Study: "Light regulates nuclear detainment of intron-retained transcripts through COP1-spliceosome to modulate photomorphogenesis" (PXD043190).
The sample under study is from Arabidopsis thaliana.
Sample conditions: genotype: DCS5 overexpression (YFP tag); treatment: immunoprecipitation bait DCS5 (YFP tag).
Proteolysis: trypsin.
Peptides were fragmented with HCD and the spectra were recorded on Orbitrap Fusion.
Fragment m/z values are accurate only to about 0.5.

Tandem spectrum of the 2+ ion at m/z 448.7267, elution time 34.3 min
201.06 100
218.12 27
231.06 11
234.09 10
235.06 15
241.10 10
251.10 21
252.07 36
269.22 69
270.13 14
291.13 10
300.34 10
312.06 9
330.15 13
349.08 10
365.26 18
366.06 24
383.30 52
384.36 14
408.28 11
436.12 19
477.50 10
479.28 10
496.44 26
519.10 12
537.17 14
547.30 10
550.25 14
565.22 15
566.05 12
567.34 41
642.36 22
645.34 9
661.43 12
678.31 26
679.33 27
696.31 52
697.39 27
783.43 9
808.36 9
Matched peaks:
mz,ion
269.22,y2 +HL
383.30,y3 +N
496.44,y4 +I
567.34,y5 +A
696.31,y6 +E
201.06,b2 +AE
330.15,b3 +E
251.10,y2-H2O
365.26,y3-H2O
479.28,y4-NH3
679.33,y6-NH3
808.36,y7-NH3
312.06,b3-H2O
384.36,y3 isotope
697.39,y6 isotope
Assignment: AEEAINHL (very high, 99%)
Calculated monoisotopic mass: 895.4399 Da
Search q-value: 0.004
Species: Arabidopsis thaliana